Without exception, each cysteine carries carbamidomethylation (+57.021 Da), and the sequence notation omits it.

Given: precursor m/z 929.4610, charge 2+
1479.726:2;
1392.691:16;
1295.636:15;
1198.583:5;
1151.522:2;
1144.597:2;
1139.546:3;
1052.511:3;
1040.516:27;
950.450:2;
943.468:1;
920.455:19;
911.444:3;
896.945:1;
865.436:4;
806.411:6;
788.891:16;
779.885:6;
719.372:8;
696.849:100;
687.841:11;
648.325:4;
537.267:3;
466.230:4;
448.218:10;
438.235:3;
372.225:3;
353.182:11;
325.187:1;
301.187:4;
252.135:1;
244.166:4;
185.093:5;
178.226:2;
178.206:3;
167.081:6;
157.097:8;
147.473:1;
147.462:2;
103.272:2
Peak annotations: int PS-CO 157.097 | int PS-H2O 167.081 | int PS 185.093 | y2 244.166 | int PPG 252.135 | y3 301.187 | int PPGT 353.182 | y4 372.225 | a5 438.235 | b5-H2O 448.218 | b5 466.230 | int PSPPGT 537.267 | y13²⁺ 648.325 | y14-H2O²⁺ 687.841 | y14²⁺ 696.849 | y7 719.372 | y16-H2O²⁺ 779.885 | y16²⁺ 788.891 | y8 806.411 | y18-NH3²⁺ 865.436 | p-H2O²⁺ 920.455 | y9 943.468 | y10 1040.516 | b11 1052.511 | b12 1139.546 | y12 1198.583 | y13 1295.636 | y14 1392.691 | y15 1479.726
Best hit: [-17.0265]-QGLPSPPGTPHSPSYAGPK [99%]
Mods: cyclisation to pyroglutamate on the N-terminus | Molecular formula: C84H124N22O26 | Theoretical neutral mass: 1856.9057 Da | Intensity explained: 93% | Bond coverage: 12 of 18 | Neutral mass: 1856.907 Da | Order not fixed by the main ion series: Q1-L3, G8-T9, P13-Y15, P18-K19

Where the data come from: Sample conditions: run type: standard; material: synthetic tryptic peptide pool. Data were collected with HCD fragmentation on Orbitrap Fusion ETD. The peptides are synthetic standards.